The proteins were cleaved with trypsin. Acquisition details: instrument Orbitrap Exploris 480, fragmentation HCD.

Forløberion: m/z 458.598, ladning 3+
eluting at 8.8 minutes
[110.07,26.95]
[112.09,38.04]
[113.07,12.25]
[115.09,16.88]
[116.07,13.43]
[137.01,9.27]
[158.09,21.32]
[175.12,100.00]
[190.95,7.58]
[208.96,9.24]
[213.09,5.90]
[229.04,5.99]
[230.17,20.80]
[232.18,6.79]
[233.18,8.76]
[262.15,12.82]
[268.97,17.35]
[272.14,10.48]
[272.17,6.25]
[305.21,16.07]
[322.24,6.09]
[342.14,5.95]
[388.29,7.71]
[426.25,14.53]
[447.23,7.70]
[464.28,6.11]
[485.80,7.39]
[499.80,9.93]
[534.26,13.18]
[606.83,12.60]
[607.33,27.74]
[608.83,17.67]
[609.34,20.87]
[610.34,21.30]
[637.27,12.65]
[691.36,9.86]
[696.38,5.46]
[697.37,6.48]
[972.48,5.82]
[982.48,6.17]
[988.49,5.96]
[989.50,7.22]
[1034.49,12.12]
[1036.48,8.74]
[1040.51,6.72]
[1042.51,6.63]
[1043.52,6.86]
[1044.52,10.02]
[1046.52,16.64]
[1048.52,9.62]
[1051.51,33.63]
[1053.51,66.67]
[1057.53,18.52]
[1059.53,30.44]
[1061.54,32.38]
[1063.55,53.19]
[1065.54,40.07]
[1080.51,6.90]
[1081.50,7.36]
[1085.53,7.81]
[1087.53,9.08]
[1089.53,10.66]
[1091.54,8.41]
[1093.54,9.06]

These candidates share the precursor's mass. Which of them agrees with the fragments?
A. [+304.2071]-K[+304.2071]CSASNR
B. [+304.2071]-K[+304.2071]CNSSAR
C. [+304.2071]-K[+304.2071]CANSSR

Chosen: A ([+304.2071]-K[+304.2071]CSASNR). The number of matched b and y ions is 6 for A, 3 for B and 4 for C.

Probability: 99%
Annotation: y1 (175.12) | immonium R-NH3 (112.09) | y1-NH3 (158.09) | tag ion (305.21) | y5 (534.26) | y6 (637.27) | y2-NH3 (272.14) | b4(2+) (499.80) | y4 (447.23) | b3(2+) (464.28)